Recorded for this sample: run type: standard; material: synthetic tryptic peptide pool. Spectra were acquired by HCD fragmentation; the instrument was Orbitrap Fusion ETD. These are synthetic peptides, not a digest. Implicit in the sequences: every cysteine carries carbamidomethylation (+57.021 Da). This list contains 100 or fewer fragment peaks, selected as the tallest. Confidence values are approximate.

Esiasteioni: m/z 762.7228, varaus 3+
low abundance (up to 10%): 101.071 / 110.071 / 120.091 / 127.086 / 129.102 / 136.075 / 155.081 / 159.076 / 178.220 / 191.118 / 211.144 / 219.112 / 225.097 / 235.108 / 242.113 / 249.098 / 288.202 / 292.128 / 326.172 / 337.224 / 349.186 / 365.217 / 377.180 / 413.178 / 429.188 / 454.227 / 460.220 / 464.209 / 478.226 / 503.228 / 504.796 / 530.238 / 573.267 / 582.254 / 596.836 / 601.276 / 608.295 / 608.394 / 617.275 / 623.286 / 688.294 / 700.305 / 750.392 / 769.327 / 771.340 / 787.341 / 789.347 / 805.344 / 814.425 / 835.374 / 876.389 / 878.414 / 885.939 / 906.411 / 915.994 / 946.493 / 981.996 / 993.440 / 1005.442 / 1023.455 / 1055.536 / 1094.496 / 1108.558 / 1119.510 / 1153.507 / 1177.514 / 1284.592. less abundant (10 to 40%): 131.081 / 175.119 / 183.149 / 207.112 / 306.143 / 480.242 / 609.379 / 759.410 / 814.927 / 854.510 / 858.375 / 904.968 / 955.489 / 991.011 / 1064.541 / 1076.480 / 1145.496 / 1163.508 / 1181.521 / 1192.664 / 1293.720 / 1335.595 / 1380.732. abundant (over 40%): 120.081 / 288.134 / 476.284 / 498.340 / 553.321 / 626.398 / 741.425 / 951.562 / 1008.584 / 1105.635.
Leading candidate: ASFATYQHSTSPGPLDQPLLR
Estimated probability: 0.99
PTMs: none; Chemical formula: C102H156N28O32; Theoretical neutral mass: 2285.1440 Da; Mass error: +1.1 ppm; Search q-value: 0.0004; Neutral mass: 2285.147 Da; Order not shown by the fragments: A1-S2, Y6-Q7, P18-L19
Peak identities:
ion	m/z
y1+	175.119
y2+	288.202
y4+	498.340
y5+	626.398
y6+	741.425
y7+	854.510
y8+	951.562
y8++	476.284
y9+	1008.584
y9++	504.796
y10+	1105.635
y10++	553.321
y11+	1192.664
y11++	596.836
y12+	1293.720
y13+	1380.732
y14++	759.410
y16++	904.968
y17++	955.489
y18++	991.011
y19++	1064.541
b2+	159.076
b3+	306.143
b4+	377.180
b5+	478.226
b8+	906.411
b9+	993.440
b10+	1094.496
b11+	1181.521
b13+	1335.595
y5-NH3+	609.379
y14-H2O++	750.392
y15-H2O++	814.425
y15-NH3++	814.927
y17-H2O++	946.493
y18-H2O++	981.996
y19-H2O++	1055.536
b3-H2O+	288.134
b5-H2O+	460.220
b6-H2O+	623.286
b10-H2O+	1076.480
b11-H2O+	1163.508
b11-H2O++	582.254
a2+	131.081
a4+	349.186
a8+	878.414
internal PG-CO	127.086
internal PG	155.081
internal PL-CO	183.149
internal FA-CO	191.118
internal SF-CO	207.112
internal PL	211.144
internal FA	219.112
internal HS	225.097
internal SF	235.108
internal SPG	242.113
internal YQ	292.128
internal PLD	326.172
internal PGPL	365.217
internal HSTS	413.178
internal YQH	429.188
internal PLDQ	454.227
internal ATYQ	464.209
internal PGPLD	480.242
internal TYQH	530.238
internal PGPLDQ	608.295
imm Q	101.071
imm H	110.071
imm F	120.081
imm Y	136.075